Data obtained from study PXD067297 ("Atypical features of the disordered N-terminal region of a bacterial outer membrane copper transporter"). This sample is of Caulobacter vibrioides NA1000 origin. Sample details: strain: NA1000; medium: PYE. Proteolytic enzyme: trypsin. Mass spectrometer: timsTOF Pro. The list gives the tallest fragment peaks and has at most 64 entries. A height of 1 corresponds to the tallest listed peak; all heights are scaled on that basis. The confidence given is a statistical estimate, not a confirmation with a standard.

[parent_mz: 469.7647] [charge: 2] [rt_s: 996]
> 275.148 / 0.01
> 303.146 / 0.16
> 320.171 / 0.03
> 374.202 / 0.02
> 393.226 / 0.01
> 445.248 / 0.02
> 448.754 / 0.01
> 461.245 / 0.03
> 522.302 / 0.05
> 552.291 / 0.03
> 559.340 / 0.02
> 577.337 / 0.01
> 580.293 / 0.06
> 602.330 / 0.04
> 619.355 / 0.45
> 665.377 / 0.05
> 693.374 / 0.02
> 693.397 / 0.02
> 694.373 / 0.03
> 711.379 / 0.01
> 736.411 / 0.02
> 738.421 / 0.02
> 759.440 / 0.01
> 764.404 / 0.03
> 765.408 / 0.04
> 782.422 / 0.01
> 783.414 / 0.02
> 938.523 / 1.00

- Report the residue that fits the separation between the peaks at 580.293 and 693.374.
  The difference is 113.081, which corresponds to leucine or isoleucine (L/I), residue mass 113.084.

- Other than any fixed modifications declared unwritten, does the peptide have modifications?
  No.

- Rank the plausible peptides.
  YRPYLAR
Est. probability: 99%

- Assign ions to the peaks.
  303.146 is b_2-17 | 320.171 is b_2 | 374.202 is b_6-17(2+) | 461.245 is precursor-17(2+) | 522.302 is y_4 | 552.291 is a_4 | 580.293 is b_4 | 602.330 is y_5-17 | 619.355 is y_5 | 665.377 is a_5 | 693.374 is b_5 | 736.411 is a_6 | 764.404 is b_6 | 938.523 is precursor

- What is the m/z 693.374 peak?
  For m/z 693.374, the assignment is b_5: the first 5 residues (YRPYL), charge 1+.

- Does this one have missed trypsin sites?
  None.